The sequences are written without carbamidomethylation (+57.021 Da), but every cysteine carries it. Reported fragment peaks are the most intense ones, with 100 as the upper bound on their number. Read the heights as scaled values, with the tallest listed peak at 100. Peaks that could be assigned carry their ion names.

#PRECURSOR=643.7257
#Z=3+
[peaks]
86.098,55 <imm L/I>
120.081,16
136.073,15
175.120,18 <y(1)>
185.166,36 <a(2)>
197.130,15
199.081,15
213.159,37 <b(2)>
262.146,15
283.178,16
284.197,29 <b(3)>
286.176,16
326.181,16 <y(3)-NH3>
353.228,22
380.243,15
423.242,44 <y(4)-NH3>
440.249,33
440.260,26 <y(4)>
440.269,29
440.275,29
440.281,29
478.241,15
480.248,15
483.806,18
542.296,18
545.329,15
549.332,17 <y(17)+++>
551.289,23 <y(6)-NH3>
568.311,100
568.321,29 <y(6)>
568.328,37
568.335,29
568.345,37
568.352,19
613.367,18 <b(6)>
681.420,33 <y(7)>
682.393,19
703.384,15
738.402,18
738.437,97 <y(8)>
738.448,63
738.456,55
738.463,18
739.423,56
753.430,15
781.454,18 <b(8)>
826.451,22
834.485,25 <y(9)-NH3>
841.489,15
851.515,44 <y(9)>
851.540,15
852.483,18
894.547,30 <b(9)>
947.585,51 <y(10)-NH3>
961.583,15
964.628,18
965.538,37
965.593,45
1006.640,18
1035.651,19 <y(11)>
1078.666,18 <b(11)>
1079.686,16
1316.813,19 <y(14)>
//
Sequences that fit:
* LVALSEPALALLGLGAPPAR (0.99)
Modified residues: none | Theoretical neutral mass: 1928.1459 Da | Protein: Protein adenylyltransferase SelO, mitochondrial (SELENOO, Q9BVL4) | Species: Homo sapiens | Precursor neutral mass: 1928.155 Da

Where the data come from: The sample was prepared from Homo sapiens. For digestion, trypsin was used. The peptides were measured on TripleTOF 5600.